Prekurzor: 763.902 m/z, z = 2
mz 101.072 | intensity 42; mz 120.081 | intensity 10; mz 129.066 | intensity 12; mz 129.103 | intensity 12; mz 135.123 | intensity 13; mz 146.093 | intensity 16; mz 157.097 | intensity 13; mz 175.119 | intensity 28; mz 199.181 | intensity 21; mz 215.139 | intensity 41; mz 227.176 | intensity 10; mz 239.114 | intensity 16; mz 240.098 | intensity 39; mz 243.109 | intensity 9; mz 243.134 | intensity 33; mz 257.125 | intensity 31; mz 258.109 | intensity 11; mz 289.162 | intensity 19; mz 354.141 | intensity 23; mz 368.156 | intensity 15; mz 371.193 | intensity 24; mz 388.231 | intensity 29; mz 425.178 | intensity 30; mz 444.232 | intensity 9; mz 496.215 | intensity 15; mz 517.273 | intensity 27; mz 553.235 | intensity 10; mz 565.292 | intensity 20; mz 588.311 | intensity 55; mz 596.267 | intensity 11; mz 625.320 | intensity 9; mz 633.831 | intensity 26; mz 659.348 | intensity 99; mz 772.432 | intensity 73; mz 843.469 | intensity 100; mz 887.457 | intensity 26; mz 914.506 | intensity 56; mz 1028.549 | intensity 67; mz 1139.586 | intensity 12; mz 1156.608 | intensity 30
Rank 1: LEQQNAALAAEVNR
Match probability: 99%
Calculated mass: 1525.7849 Da; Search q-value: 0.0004; Source protein: Desmin (Des, P31001); Location: 128-141; Organism: Mus musculus; Residues whose order the peaks leave open: L1-E2
Matched peaks:
101.072 immonium Q
175.119 y1
215.139 a2
240.098 EQ-H2O internal
243.109 QN internal
243.134 b2
257.125 QQ internal
258.109 EQ internal
289.162 y2
371.193 b3
388.231 y3
517.273 y4
588.311 y5
596.267 b5-NH3
633.831 y12-H2O++
659.348 y6
772.432 y7
843.469 y8
914.506 y9
1028.549 y10
1156.608 y11

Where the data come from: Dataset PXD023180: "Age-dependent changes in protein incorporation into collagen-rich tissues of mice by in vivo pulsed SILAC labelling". Biological source: Mus musculus. Conditions of this sample: treatment: pulsed SILAC heavy lysine diet. The proteins underwent trypsin digestion. Fragmentation by HCD.